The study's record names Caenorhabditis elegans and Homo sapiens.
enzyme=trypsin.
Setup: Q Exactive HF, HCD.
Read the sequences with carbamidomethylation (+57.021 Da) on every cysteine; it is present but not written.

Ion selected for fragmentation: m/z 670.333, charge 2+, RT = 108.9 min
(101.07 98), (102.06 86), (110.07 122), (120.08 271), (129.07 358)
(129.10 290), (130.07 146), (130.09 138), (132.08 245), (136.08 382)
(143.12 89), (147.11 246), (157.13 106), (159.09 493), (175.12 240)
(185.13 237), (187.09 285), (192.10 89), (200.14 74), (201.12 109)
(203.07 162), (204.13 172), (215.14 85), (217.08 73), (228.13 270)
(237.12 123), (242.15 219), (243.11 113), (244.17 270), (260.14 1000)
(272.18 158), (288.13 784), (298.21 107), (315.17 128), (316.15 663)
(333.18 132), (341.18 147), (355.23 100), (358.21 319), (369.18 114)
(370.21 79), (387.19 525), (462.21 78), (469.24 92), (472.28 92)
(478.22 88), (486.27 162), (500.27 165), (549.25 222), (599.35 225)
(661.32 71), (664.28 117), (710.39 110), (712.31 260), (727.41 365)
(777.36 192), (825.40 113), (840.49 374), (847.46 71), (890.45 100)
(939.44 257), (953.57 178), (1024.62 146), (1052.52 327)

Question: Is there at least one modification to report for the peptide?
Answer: No, none.

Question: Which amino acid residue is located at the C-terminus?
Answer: K (lysine).

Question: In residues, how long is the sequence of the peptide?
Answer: Peptide length = 11 residues.

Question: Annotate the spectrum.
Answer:
ion	m/z
y1 +K	147.11
y2 +G	204.13
y3 +E	333.18
y4 +E	462.21
y5 +S	549.25
y6 +Y	712.31
y7 +I	825.40
y8 +N	939.44
y9 +L	1052.52
b2 +TW	288.13
y1-H2O	129.10
y1-NH3	130.09
y3-H2O	315.17
y3-NH3	316.15
a2	260.14
prec-H2O 2+	661.32
int LN-CO	200.14
int SE	217.08
int LN	228.13
imm(E)	102.06
imm(Y)	136.08
imm(W)	159.09

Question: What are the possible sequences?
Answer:
#1 TWLNIYSEEGK	confident, 99%

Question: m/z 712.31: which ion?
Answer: m/z 712.31: y6, the last 6 residues (YSEEGK), charge 1+.